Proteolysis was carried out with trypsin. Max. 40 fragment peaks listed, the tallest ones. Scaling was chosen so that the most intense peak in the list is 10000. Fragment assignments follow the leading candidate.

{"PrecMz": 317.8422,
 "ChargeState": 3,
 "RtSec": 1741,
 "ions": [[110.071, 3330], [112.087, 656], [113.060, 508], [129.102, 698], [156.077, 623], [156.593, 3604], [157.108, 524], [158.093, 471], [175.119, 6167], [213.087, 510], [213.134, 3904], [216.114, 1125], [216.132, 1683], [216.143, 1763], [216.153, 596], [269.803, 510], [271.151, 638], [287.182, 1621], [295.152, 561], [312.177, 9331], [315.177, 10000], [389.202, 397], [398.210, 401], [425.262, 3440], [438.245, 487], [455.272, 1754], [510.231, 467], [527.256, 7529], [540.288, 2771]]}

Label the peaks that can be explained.
y1	175.12
y2	312.18
y2 2+	156.59
y3	425.26
y3 2+	213.13
y4	540.29
y7 2+	398.21
b3	315.18
b3 2+	158.09
b5	527.26
b7 2+	389.20
y1-H2O	157.11
y2-NH3	295.15
b5-NH3	510.23
a3	287.18
int. PD	213.09
imm H	110.07
imm R-NH3	112.09

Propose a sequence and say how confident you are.
#1 RTGPDLHR, 99%

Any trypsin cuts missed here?
Missed after R1; count 1.